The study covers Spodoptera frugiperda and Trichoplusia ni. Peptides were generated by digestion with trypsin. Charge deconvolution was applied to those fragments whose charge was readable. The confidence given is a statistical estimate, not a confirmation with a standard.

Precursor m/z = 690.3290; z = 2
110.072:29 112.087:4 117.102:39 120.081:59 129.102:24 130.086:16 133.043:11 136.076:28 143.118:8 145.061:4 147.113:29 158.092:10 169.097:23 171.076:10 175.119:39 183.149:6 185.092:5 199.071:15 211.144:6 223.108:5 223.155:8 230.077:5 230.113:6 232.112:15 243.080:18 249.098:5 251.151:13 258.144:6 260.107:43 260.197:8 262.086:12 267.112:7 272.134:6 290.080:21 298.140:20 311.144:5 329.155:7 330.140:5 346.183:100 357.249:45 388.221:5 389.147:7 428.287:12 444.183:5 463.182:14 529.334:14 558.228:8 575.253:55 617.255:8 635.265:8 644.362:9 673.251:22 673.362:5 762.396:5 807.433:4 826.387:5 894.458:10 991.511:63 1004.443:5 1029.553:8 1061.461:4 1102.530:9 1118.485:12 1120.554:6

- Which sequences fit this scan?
  * VC[Carbamidomethyl]EPSYDTAPLK	0.99

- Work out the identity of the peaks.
  147.113 y1, 260.197 y2, 357.249 y3, 428.287 y4, 529.334 y5, 644.362 y6, 807.433 y7, 894.458 y8, 991.511 y9, 1120.554 y10, 260.107 b2, 389.147 b3, 129.102 y1-H2O, 130.086 y1-NH3, 232.112 a2, 463.182 internal PSYD, 635.265 internal PSYDTA, 133.043 C(cam) immonium, 136.076 Y immonium

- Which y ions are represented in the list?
  y1, y2, y3, y4, y5, y6, y7, y8, y9 and y10.